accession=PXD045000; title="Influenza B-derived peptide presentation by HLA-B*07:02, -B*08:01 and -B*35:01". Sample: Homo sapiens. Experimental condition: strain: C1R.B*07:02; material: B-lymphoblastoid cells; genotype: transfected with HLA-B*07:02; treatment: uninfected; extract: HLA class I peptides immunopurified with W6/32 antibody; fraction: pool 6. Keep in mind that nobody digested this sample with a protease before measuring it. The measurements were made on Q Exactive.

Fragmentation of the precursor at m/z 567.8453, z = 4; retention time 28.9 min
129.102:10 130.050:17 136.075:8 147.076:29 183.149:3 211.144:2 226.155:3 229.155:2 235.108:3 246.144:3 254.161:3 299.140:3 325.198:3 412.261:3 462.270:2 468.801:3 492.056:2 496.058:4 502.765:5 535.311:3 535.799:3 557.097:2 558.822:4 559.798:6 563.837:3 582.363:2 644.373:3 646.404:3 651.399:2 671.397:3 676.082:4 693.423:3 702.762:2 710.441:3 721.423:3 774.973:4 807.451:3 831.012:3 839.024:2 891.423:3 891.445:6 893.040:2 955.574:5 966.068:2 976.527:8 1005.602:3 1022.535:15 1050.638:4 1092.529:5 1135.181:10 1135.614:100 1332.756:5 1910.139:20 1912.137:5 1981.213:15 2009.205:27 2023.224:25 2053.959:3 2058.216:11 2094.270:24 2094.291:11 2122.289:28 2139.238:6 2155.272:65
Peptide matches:
1. LPKNKNKINLKQQLKYAVQ, probability 99%
Modifications: none
Molecular formula: C103H178N30O27
Matched intensity: 40%
Cleavages seen: 12 of 18
Protein match: Tyrosine-protein kinase JAK1 (JAK1, P23458)
Location: 968-986
Organism: Homo sapiens
Assigned peaks:
2155.272 → y18
147.076 → y1
2122.289 → b18
2023.224 → b17
130.050 → y1-NH3
2094.291 → a18
2058.216 → y17
136.075 → immonium Y
1332.756 → y11
1050.638 → b9
412.261 → b7++
468.801 → b8++
246.144 → y2
183.149 → a2
831.012 → b14++
721.423 → y6
710.441 → b12++
211.144 → b2
582.363 → b10++
651.399 → b16+++
462.270 → internal KYAV